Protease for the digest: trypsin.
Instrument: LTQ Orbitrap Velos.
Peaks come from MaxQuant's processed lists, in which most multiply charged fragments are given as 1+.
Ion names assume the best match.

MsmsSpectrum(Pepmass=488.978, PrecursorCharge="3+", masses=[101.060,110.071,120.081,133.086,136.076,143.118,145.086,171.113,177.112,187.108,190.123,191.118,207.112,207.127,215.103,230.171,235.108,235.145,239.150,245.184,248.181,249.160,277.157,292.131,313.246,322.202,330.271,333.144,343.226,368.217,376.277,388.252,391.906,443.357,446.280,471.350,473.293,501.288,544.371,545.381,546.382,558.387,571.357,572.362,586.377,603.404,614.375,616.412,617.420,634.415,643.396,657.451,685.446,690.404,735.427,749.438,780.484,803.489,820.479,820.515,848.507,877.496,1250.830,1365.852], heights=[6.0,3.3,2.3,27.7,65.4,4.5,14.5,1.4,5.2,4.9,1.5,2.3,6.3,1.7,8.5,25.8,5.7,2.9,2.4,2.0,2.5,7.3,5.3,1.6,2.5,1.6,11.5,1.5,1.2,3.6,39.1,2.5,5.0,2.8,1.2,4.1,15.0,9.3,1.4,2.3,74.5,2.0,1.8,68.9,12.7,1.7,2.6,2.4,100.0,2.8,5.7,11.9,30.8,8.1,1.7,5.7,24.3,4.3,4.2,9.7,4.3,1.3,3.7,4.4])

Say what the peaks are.
136.076 imm Y; 143.118 internal GL-CO; 171.113 internal GL; 187.108 a2+; 207.112 internal YA-CO; 215.103 b2+; 230.171 cleaved tag; 235.108 internal YA; 245.184 y2++; 249.160 internal LY-CO; 277.157 internal LY; 292.131 internal YAG; 343.226 b4++; 376.277 y1+; 471.350 y2-H2O+; 473.293 internal DK(tmt); 544.371 a3+; 546.382 y3+; 572.362 b3+; 586.377 internal DK(tmt)L; 617.420 y4+; 634.415 internal K(tmt)LY; 657.451 a4+; 685.446 b4+; 749.438 internal DK(tmt)LY; 780.484 y5+; 820.515 a5+; 848.507 b5+; 1250.830 y7+; 1365.852 y8+

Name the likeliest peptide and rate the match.
* VDK(tmt)LYAGLK(tmt) - 0.99

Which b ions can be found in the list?
b2, b3, b4 and b5.

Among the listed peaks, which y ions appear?
y1, y2, y3, y4, y5, y7 and y8.